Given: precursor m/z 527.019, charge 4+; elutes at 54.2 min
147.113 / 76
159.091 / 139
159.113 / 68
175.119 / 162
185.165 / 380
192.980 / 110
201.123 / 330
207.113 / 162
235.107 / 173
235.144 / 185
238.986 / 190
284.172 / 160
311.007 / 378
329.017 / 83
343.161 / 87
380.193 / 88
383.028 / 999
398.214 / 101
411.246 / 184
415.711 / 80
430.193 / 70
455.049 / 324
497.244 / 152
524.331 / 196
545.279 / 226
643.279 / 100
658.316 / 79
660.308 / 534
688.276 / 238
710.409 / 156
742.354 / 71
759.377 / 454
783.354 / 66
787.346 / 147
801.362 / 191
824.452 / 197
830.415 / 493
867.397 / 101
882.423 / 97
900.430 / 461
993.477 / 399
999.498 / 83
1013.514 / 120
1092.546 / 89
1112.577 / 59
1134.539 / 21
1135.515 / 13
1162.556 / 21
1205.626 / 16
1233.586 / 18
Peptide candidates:
- IVKDGEEEIVYAVDFNHK - 99%
Modified residues: none
Molecular formula: C95H145N23O31
Calculated mass: 2104.0477 Da
Bonds covered: 10 of 17
Observed mass: 2104.047 Da
Fragment annotation: 660.308 -> y5 | 830.415 -> y7 | 900.430 -> b8 | 759.377 -> y6 | 993.477 -> y8 | 185.165 -> a2 | 545.279 -> y4 | 235.107 -> internal YA | 207.113 -> internal YA-28 | 284.172 -> y2 | 497.244 -> y8^2+ | 1013.514 -> b9 | 398.214 -> y3 | 643.279 -> y5-17 | 882.423 -> b8-18 | 1092.546 -> y9 | 380.193 -> y6^2+ | 415.711 -> y7^2+ | 147.113 -> y1 | 742.354 -> y6-17 | 430.193 -> internal KDGE | 1112.577 -> b10 | 1205.626 -> y10

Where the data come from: Sampled organism(s): Mus musculus. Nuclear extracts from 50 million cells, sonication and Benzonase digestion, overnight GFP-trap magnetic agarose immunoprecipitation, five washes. Digestion: trypsin. Fragmentation was carried out by HCD, with Q Exactive HF-X as the instrument.